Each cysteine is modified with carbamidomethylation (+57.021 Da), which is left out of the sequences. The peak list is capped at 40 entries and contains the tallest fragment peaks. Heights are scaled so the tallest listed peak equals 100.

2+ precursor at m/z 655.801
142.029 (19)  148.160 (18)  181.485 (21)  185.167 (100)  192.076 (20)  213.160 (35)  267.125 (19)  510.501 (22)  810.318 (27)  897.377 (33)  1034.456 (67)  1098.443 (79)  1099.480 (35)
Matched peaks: a2 at 185.167, y10 at 1098.443, b2 at 213.160, y8 at 897.377, y7 at 810.318
Peptide: VLSNSTDNM[+15.9949]GEK
Certainty: probable, 90%
PTMs: oxidation on M9
Elemental formula: C51H87N15O23S
Theoretical neutral mass: 1309.5820 Da
Intensity explained: 55%
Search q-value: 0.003
Order taken from the database: V1-L2, S3-N4, T6-K12

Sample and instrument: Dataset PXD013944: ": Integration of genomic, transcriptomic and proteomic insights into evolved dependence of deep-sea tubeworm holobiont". Experimental condition: organism: Paraescarpia echinospica with endosymbiont; material: trophosome; setting: deep-sea cold seep. Protein digestion was performed with trypsin. The mass spectrometer was LTQ Orbitrap.